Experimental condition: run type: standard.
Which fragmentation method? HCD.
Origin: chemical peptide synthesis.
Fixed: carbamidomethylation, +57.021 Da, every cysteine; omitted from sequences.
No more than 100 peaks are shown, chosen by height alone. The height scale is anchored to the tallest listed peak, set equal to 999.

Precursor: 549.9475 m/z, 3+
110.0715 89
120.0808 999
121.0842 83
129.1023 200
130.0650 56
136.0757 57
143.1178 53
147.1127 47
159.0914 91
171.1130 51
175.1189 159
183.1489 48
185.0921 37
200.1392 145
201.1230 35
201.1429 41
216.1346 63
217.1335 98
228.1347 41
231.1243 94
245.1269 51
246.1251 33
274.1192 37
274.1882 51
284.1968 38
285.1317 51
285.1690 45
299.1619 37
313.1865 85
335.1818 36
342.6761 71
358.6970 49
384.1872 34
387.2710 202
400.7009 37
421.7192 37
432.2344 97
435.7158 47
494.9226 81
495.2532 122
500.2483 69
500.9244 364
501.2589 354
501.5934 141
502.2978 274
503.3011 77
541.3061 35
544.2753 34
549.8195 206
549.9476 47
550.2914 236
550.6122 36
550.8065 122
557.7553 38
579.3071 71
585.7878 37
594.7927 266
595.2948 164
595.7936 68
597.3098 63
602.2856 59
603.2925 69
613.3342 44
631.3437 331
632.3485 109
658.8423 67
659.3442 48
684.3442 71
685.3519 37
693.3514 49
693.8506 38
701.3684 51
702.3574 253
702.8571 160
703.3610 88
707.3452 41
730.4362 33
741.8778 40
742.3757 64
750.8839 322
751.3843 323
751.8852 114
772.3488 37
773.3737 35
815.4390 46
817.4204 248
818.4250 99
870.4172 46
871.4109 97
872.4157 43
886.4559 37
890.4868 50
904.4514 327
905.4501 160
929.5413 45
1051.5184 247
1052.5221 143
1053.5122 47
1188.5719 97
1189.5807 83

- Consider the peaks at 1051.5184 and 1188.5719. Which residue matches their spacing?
  The residue matching the gap of 137.0535 is histidine (H), residue mass 137.0589.

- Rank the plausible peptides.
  {"FPSKHFSWEDIVR": "99%"}

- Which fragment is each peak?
  imm F 120.0808, y12+++ 500.9244, y12+++ isotope 501.2589, y5 631.3437, y7 904.4514, y12++ isotope 751.3843, y12++ 750.8839, y4 502.2978, y9++ 594.7927, y11++ 702.3574, y6 817.4204, y8 1051.5184, y3 387.2710, y9++ isotope 595.2948, y11++ isotope 702.8571, y7 isotope 905.4501, y1 175.1189, y8 isotope 1052.5221, y12+++ 2nd isotope 501.5934, y12++ 2nd isotope 751.8852, y5 isotope 632.3485, y6 isotope 818.4250, a2 217.1335, y9 1188.5719, imm W 159.0914, imm H 110.0715, y11++ 2nd isotope 703.3610, int. PSK 313.1865, y9 isotope 1189.5807, imm F isotope 121.0842, y4 isotope 503.3011, b5-H2O 579.3071, int. PSKHFS 684.3442, b8-H2O++ 500.2483, y9++ 2nd isotope 595.7936, y10++ 658.8423, y12-NH3++ 742.3757, int. SK 216.1346, b5 597.3098, b2 245.1269, y2 274.1882, y11-H2O++ 693.3514, y10++ isotope 659.3442, parent+++ 549.9476, y5-H2O 613.3342, y12-H2O++ 741.8778, y11-H2O++ isotope 693.8506, int. SW 274.1192, b5++ 299.1619, y6-NH3++ 400.7009, int. PS 185.0921, y9-H2O++ 585.7878, int. PSKHFS isotope 685.3519, parent-NH3+++ 544.2753, int. SW-CO 246.1251